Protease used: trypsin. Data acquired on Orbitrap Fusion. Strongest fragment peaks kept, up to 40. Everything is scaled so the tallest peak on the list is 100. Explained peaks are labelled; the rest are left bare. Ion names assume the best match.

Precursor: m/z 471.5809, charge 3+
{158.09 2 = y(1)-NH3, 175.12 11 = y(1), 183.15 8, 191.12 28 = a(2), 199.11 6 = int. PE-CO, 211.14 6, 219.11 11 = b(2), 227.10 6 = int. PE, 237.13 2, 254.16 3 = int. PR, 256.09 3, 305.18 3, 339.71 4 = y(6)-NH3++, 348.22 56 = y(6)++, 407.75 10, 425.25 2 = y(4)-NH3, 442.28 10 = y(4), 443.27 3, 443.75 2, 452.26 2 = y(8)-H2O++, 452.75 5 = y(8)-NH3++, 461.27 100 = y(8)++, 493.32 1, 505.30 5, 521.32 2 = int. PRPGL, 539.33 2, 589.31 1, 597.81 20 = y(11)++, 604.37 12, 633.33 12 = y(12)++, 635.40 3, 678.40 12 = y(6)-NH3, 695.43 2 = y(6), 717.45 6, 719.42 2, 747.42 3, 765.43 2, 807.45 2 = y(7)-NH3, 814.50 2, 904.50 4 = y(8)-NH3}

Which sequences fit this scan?
FAGTDPEPRPGLR, probability 99%

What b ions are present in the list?
b2.

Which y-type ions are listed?
y1, y4, y6, y8, y11 and y12.

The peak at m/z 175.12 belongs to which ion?
The peak at m/z 175.12 is assigned to y(1), which represents the last residue (R), charge 1+.

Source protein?
3-mercaptopyruvate sulfurtransferase (SPO3719, Q5LM45, Ruegeria pomeroyi), residues 181 to 193.